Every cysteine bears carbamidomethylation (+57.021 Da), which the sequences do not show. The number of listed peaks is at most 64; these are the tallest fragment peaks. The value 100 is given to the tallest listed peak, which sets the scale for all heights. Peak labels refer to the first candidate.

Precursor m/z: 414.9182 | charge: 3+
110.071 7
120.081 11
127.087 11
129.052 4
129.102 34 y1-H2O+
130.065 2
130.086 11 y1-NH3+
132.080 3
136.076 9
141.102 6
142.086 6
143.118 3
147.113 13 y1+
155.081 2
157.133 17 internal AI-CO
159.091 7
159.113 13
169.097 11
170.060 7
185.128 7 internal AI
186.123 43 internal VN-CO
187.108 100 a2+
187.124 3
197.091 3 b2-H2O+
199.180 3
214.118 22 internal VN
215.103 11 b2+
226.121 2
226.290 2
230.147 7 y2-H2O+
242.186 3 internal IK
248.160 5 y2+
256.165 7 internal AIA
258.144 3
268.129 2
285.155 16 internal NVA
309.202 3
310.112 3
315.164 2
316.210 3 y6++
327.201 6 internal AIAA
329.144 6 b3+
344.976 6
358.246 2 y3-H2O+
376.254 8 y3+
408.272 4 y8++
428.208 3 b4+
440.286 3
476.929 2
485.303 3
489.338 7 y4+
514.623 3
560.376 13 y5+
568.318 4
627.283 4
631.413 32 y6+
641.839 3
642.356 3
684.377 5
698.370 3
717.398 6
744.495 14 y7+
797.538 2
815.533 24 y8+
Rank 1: DVNVAIAAIKTK
Match probability: 99%
PTMs: none; Calculated monoisotopic mass: 1241.7343 Da; Matched intensity: 71%; Backbone bonds with an ion: 10 of 11; Taxon: Homo sapiens; Precursor neutral mass: 1241.733 Da; Residues the ladder does not order: D1-V2

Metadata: Source species: Homo sapiens. The sample: material: brain; extract: sarkosyl-insoluble fraction; clinical group: Parkinson's disease; method: label-free LC-MS/MS, Q Exactive Plus. Digest: trypsin. Fragmented by HCD.